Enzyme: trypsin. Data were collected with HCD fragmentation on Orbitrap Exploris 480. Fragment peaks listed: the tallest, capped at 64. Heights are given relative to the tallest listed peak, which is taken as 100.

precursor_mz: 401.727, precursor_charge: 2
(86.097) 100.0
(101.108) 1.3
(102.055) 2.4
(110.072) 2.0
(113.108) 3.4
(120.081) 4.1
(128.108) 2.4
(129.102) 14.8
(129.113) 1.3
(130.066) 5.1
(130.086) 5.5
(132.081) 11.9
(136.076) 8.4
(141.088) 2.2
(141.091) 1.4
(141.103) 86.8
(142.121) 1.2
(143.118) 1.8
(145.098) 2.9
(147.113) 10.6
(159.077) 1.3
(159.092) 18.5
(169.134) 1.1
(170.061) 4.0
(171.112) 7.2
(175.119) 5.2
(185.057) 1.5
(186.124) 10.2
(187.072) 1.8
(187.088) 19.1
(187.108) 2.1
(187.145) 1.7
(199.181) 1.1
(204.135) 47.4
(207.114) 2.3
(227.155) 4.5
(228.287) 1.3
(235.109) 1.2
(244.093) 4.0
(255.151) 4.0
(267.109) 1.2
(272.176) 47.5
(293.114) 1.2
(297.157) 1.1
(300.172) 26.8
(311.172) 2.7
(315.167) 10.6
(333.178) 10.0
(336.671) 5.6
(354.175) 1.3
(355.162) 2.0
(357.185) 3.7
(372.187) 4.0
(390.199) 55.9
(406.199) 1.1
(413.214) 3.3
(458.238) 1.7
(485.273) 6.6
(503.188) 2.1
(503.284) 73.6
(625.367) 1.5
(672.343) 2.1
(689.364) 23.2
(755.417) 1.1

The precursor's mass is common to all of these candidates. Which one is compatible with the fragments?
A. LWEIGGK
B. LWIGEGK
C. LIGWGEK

Answer: B
b and y ions matched to peaks: 5 for A, 7 for B and 3 for C.

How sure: 0.99
Peak annotations:
147.113 y1
204.135 y2
333.178 y3
390.199 y4
503.284 y5
689.364 y6
300.172 b2
129.102 y1-H2O
130.086 y1-NH3
186.124 y2-H2O
187.108 y2-NH3
315.167 y3-H2O
372.187 y4-H2O
187.088 y4-NH3^2+
485.273 y5-H2O
672.343 y6-NH3
336.671 y6-NH3^2+
272.176 a2
143.118 internal IG-CO
159.077 internal GE-CO
171.112 internal IG
187.072 internal GE
244.093 internal GEG
86.097 Imm-L/I
101.108 Imm-K
102.055 Imm-E
159.092 Imm-W